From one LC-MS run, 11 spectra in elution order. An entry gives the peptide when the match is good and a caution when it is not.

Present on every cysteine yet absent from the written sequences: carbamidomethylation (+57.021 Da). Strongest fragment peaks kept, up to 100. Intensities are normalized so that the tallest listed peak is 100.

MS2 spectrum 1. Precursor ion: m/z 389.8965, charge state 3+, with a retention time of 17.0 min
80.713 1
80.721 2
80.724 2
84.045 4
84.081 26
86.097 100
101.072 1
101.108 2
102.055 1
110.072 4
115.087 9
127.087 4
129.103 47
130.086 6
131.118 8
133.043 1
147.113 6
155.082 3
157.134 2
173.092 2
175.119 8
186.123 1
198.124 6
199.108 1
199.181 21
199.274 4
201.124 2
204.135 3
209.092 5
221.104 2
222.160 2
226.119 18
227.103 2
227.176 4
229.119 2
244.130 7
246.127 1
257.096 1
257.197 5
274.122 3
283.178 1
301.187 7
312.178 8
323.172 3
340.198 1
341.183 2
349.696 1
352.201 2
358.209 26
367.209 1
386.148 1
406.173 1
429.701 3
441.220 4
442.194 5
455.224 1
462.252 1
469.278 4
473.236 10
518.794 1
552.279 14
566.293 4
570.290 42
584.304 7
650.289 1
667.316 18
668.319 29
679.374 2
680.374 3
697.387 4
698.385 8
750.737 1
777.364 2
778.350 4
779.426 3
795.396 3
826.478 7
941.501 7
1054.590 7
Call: LLDKKPN[Deamidated]GPGK
Probability correct: 99%
Alternative assignments: nothing close
Share of listed intensity explained: 63%
Bond coverage: 10 of 10
Ions assigned: 147.113 y1; 204.135 y2; 301.187 y3; 358.209 y4; 473.236 y5; 570.290 y6; 698.385 y7; 349.696 y7²⁺; 826.478 y8; 941.501 y9; 1054.590 y10; 352.201 y10³⁺; 227.176 b2; 129.103 y1-H2O; 130.086 y1-NH3; 186.123 y2-H2O; 283.178 y3-H2O; 340.198 y4-H2O; 341.183 y4-NH3; 462.252 y9-H2O²⁺; 518.794 y10-H2O²⁺; 199.181 a2; 127.087 internal GP-CO; 155.082 internal GP; 201.124 internal LD-CO; 229.119 internal LD; 244.130 internal DK; 257.197 internal KK; 469.278 internal DKKP; 84.081 imm(K-NH3); 86.097 imm(L/I); 101.108 imm(K)

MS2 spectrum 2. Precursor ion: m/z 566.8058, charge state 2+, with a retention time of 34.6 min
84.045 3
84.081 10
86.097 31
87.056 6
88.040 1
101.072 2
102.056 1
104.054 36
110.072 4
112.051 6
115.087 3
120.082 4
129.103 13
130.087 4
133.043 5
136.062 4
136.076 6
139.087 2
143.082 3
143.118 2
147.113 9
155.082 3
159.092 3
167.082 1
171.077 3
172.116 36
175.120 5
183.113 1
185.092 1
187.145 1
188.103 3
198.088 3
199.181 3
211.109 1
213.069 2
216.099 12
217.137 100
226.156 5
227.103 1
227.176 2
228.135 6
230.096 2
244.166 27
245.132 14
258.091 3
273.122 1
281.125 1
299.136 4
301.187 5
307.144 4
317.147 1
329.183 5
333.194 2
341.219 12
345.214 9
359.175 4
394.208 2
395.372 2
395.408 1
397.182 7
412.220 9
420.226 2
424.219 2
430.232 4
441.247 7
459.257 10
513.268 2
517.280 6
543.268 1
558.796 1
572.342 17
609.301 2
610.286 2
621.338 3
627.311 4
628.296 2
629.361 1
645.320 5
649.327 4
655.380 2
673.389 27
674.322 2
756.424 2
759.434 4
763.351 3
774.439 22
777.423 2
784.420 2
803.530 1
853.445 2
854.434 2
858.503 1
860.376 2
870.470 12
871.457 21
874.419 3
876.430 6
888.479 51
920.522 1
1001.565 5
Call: MLNTTLNTPK
Probability correct: 99%
Alternative assignments: nothing close
Share of listed intensity explained: 68%
Bond coverage: 9 of 9
Ions assigned: 147.113 y1; 244.166 y2; 345.214 y3; 459.257 y4; 572.342 y5; 673.389 y6; 774.439 y7; 888.479 y8; 1001.565 y9; 245.132 b2; 359.175 b3; 129.103 y1-H2O; 130.087 y1-NH3; 226.156 y2-H2O; 441.247 y4-H2O; 655.380 y6-H2O; 756.424 y7-H2O; 870.470 y8-H2O; 871.457 y8-NH3; 217.137 a2; 188.103 internal NT-CO; 198.088 internal NT-H2O; 216.099 internal NT; 228.135 internal LN; 299.136 internal NTT-H2O; 317.147 internal NTT; 329.183 internal LNT; 430.232 internal LNTT; 84.081 imm(K-NH3); 86.097 imm(L/I); 87.056 imm(N); 104.054 imm(M)

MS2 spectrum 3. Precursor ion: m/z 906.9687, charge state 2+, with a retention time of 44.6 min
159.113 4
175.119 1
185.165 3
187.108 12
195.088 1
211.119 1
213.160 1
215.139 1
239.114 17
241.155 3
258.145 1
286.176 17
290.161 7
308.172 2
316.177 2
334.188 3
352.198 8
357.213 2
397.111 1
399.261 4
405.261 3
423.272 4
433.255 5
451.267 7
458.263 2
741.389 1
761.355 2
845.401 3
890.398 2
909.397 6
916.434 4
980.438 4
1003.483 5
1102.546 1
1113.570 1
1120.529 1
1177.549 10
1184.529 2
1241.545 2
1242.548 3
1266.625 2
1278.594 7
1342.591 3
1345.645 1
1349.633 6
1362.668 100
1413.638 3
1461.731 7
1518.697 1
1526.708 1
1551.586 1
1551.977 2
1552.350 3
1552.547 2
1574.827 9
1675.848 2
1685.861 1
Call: HTLVPYVIEQTGNGER
Probability correct: 99%
Alternative assignments: nothing close
Share of listed intensity explained: 57%
Bond coverage: 8 of 15
Ions assigned: 175.119 y1; 761.355 y7; 890.398 y8; 1003.483 y9; 1102.546 y10; 1362.668 y12; 1461.731 y13; 1574.827 y14; 239.114 b2; 352.198 b3; 451.267 b4; 1345.645 y12-NH3; 334.188 b3-H2O; 433.255 b4-H2O; 211.119 a2; 423.272 a4; 185.165 internal LV-CO; 213.160 internal LV; 215.139 internal TL

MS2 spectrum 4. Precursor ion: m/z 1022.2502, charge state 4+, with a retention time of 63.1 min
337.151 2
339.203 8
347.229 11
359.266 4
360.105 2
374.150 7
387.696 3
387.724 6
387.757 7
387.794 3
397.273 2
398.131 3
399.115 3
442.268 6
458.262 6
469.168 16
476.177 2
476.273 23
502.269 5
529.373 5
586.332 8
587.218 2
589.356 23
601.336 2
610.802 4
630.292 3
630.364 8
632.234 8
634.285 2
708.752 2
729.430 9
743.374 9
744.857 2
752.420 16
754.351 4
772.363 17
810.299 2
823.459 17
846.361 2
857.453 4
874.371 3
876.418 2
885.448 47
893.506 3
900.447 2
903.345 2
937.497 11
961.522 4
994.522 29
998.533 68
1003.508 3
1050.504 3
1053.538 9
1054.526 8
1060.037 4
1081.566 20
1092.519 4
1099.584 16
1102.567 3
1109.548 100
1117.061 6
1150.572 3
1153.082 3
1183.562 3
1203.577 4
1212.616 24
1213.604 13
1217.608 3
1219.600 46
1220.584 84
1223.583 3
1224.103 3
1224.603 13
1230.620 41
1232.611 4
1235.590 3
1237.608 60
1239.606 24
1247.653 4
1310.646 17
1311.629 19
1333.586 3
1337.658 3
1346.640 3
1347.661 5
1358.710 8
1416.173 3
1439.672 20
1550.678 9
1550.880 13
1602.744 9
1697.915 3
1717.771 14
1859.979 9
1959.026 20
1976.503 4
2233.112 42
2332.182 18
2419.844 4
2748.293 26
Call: AAIYDTHLITMKPQLYVCNVDEDGVQN[Deamidated]GNAYIETVK with an M+2 precursor
Probability correct: 90%
Alternative assignments: nothing close
Share of listed intensity explained: 71%
Bond coverage: 23 of 35
Ions assigned: 347.229 y3; 476.273 y4; 589.356 y5; 752.420 y6; 823.459 y7; 937.497 y8; 994.522 y9; 1109.548 y10; 1237.608 y11; 1150.572 y30³⁺; 772.363 b7; 885.448 b8; 998.533 b9; 1099.584 b10; 1230.620 b11; 1358.710 b12; 1859.979 b16; 1959.026 b17; 1060.037 b18²⁺; 2233.112 b19; 1117.061 b19²⁺; 2332.182 b20; 1224.103 b21²⁺; 2748.293 b24; 1203.577 b32³⁺; 458.262 y4-H2O; 1092.519 y10-NH3; 1219.600 y11-H2O; 1220.584 y11-NH3; 610.802 y11-NH3²⁺; 754.351 b7-H2O; 1081.566 b10-H2O; 1212.616 b11-H2O; 857.453 a8; 339.203 internal PQL; 360.105 internal DED; 374.150 internal VCN; 502.269 internal PQLY; 601.336 internal PQLYV; 1224.603 b21²⁺ iso1

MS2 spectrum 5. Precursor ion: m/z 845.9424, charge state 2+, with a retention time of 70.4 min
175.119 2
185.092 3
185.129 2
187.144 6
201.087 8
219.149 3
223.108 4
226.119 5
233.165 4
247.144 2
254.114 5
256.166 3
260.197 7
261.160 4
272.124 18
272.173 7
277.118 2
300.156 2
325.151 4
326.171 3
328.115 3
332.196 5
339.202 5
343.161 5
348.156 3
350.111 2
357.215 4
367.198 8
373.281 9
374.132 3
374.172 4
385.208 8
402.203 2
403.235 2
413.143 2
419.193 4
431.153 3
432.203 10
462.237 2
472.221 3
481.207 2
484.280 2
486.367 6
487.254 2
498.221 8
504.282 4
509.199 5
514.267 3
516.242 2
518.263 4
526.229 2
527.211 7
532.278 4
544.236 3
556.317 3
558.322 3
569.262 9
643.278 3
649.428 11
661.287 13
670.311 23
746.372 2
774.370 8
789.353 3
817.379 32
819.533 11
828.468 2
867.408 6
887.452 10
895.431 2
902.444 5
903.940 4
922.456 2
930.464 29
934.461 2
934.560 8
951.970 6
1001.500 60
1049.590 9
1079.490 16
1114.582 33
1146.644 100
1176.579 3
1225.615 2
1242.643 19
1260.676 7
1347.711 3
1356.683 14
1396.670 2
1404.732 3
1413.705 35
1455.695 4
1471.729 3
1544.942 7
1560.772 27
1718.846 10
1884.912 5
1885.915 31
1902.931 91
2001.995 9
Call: LGN[Deamidated]GSNPDDGIYILLK with an M+1 precursor
Probability correct: 90%
Alternative assignments: nothing close
Share of listed intensity explained: 24%
Bond coverage: 11 of 15
Ions assigned: 260.197 y2; 373.281 y3; 486.367 y4; 649.428 y5; 819.533 y7; 934.560 y8; 1049.590 y9; 1146.644 y10; 1260.676 y11; 1347.711 y12; 1404.732 y13; 343.161 b4; 544.236 b6; 325.151 b4-H2O; 526.229 b6-H2O; 527.211 b6-NH3; 516.242 a6; 328.115 internal PDD; 374.132 internal N[Deamidated]GSN; 498.221 internal PDDGI; 661.287 internal PDDGIY

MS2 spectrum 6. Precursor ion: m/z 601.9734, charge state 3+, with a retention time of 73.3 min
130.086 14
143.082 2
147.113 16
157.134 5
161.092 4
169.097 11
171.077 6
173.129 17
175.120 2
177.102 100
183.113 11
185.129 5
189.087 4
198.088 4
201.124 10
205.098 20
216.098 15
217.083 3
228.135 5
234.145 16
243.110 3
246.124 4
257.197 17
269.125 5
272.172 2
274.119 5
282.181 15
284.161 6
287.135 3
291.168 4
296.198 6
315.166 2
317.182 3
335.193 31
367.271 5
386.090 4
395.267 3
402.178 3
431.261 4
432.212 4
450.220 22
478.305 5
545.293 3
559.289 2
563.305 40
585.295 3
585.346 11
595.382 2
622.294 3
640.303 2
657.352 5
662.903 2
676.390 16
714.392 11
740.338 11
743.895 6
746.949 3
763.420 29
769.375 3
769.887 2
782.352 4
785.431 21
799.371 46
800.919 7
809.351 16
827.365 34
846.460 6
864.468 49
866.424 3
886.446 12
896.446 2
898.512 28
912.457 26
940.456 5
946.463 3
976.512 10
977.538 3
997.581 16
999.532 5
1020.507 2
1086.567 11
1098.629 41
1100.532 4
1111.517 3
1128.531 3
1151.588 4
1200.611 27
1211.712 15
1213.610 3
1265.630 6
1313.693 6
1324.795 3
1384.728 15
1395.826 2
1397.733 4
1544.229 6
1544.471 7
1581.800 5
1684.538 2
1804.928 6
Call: unassigned

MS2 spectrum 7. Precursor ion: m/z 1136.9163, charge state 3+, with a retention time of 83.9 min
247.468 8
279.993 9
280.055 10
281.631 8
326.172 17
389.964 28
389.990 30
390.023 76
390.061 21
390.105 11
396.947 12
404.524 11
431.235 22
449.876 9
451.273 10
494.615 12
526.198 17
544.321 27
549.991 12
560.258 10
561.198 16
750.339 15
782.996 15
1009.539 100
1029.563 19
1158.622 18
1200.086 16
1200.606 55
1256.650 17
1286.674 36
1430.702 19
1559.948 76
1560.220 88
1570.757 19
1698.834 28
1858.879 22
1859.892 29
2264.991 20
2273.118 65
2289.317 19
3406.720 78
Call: KIDGFSFTIPEVTISEEDIQEELKDIQQR with an M+1 precursor
Probability correct: 90%
Alternative assignments: nothing close
Share of listed intensity explained: 27%
Bond coverage: 8 of 28
Ions assigned: 431.235 y3; 544.321 y4; 1029.563 y8; 1158.622 y9; 1286.674 y10; 1859.892 y15; 1200.086 y20²⁺; 1256.650 y21²⁺; 1009.539 b9; 326.172 internal PEV

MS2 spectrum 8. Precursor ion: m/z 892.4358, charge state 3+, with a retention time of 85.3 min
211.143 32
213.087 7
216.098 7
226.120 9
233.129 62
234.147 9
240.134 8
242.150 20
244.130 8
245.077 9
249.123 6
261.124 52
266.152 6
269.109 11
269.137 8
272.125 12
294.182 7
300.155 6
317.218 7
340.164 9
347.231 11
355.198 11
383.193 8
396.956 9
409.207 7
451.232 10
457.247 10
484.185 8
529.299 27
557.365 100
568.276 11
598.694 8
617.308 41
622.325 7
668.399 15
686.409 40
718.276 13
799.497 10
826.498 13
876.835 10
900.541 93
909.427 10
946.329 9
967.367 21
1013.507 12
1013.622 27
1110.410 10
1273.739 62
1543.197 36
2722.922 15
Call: VGDEEGMM[Oxidation]NFCIPYITIEPIISK with an M+3 precursor
Probability correct: 80%
Alternative assignments: VGDEEGM[Oxidation]MNFCIPYITIEPIISK with an M+3 precursor - 5%
Too few site-determining ions to place the modification firmly.
Ions assigned (first sequence): 234.147 y2; 347.231 y3; 557.365 y5; 686.409 y6; 799.497 y7; 900.541 y8; 1013.622 y9; 1273.739 y11; 272.125 b3; 718.276 b7; 668.399 y6-H2O; 244.130 a3; 211.143 internal IP; 233.129 internal PY-CO; 245.077 internal DE; 261.124 internal PY

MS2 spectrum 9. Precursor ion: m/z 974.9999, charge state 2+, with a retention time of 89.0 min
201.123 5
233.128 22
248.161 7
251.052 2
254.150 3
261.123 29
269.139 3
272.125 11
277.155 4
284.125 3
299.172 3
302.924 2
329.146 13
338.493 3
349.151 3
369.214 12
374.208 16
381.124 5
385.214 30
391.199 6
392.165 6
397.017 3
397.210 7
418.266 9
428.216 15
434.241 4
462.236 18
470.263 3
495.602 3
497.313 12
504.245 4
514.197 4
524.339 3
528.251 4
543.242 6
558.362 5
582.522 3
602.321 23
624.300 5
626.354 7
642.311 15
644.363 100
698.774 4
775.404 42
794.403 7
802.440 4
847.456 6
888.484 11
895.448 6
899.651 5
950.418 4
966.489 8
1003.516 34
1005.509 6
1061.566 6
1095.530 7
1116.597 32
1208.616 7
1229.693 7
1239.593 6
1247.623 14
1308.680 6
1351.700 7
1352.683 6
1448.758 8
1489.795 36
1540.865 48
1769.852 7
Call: [Carbamyl]-DLGVDVVIEATGIYANEK
Probability correct: 40%
Alternative assignments: nothing close
Ions assigned: 624.300 y5; 794.403 y7; 895.448 y8; 966.489 y9; 1095.530 y10; 1208.616 y11; 272.125 b2; 329.146 b3; 428.216 b4; 543.242 b5; 642.311 b6

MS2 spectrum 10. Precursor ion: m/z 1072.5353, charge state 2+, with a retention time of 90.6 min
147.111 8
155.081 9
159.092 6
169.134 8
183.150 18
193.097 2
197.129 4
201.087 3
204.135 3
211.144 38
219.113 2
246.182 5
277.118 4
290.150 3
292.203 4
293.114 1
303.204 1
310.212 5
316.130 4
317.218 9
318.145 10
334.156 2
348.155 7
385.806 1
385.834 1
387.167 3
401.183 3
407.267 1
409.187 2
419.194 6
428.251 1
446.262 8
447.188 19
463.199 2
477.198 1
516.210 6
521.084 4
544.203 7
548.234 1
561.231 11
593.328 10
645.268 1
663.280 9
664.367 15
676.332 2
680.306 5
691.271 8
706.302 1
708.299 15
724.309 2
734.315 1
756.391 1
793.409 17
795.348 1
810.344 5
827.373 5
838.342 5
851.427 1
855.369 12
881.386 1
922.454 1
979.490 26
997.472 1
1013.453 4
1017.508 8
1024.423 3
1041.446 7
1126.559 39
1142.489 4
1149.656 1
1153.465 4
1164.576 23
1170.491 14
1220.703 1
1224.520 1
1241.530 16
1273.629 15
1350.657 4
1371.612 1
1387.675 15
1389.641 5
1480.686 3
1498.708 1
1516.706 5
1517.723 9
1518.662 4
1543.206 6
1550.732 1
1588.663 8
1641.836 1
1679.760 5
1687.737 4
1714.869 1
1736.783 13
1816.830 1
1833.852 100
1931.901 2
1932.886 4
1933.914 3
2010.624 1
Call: not identified

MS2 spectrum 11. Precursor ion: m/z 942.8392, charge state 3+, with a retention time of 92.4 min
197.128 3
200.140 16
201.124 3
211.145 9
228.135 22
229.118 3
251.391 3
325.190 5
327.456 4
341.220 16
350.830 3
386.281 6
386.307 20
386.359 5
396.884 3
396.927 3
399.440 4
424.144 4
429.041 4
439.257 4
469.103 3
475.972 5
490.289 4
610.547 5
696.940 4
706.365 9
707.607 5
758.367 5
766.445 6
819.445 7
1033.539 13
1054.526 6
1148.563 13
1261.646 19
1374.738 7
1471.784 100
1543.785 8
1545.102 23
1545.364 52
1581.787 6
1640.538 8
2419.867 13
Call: no confident match

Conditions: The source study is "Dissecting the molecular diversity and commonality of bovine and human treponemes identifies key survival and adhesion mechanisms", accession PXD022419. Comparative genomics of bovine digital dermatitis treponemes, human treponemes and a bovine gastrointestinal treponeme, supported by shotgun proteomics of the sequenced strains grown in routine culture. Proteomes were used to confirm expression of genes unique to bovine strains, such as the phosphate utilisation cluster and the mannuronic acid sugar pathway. The sample: organism: Treponema phagedenis; material: cell pellet. The digest was prepared with trypsin. Measurements were performed with Q Exactive as the instrument.